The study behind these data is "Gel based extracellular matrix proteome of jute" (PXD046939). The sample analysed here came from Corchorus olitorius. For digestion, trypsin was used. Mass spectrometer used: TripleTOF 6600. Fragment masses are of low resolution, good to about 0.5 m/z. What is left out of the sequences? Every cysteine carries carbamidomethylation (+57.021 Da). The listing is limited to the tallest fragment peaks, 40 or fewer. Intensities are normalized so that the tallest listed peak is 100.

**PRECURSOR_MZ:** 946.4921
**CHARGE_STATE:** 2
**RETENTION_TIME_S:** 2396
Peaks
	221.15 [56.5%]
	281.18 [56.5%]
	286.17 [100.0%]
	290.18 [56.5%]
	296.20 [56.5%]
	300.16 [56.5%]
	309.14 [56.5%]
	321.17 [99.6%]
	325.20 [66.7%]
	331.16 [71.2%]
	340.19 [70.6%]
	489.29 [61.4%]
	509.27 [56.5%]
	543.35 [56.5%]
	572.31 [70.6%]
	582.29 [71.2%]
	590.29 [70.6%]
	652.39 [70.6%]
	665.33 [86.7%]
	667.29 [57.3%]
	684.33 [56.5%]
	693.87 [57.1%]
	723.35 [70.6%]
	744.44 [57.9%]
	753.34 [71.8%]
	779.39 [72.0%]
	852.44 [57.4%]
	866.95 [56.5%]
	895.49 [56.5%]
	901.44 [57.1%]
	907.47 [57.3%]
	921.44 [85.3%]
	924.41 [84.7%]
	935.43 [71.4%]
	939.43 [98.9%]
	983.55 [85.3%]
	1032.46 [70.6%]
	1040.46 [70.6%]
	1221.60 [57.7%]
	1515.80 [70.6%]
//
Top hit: MAGAGATYLFGVYSKDIK (0.90)
PTMs: none; Precursor error: +7.8 ppm; Explained intensity: 18%; Source protein: Nodulin-like protein (COLO4_07465, A0A1R3KJL0); Residues: 1-18; Organism: Corchorus olitorius; Order not shown by the fragments: M1-A4, G5-Y8, L9-F10, S14-K18
What each peak is: 983.55 b10, 753.34 y6, 331.16 b4, 590.29 y5, 723.35 b8, 1040.46 b11, 852.44 y7